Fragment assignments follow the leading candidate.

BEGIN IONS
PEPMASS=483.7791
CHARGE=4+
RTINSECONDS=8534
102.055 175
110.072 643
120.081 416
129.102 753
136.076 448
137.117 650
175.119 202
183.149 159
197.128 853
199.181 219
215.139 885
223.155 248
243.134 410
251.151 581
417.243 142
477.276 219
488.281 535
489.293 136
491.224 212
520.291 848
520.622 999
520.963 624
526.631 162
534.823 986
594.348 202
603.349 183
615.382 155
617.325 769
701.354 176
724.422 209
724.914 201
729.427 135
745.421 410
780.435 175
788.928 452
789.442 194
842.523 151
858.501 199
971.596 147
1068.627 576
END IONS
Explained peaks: 175.119 -> y1 +R, 417.243 -> y3 +LE, 488.281 -> y4 +A, 617.325 -> y5 +E, 745.421 -> y6 +K, 858.501 -> y7 +I, 971.596 -> y8 +I, 1068.627 -> y9 +P, 534.823 -> y9++, 603.349 -> y10++ +H, 724.422 -> y12++ +EL, 788.928 -> y13++ +E, 243.134 -> b2 +EL, 594.348 -> b10++, 780.435 -> y13-NH3++, 102.055 -> a1, 215.139 -> a2, 223.155 -> int(LH-CO), 251.151 -> int(LH), 110.072 -> H immonium
Peptide: ELIEELHPIIKEALER
Match confidence: 99%
Modifications: none
Chemical formula: C87H146N22O27
Intensity explained: 51%
Bonds covered: 12 of 15
From protein: Protein furry homolog-like (FRYL, O94915)
Location: 950-965
Protein's organism: Homo sapiens

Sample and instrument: Taxon: Homo sapiens. Sample details: material: prostate tissue, FFPE radical prostatectomy; extract: whole cell protein extract, FASP digest; method: super-SILAC spike-in, SAX fractionation, Q Exactive. The protease used was trypsin. The technique used to fragment the peptides was HCD.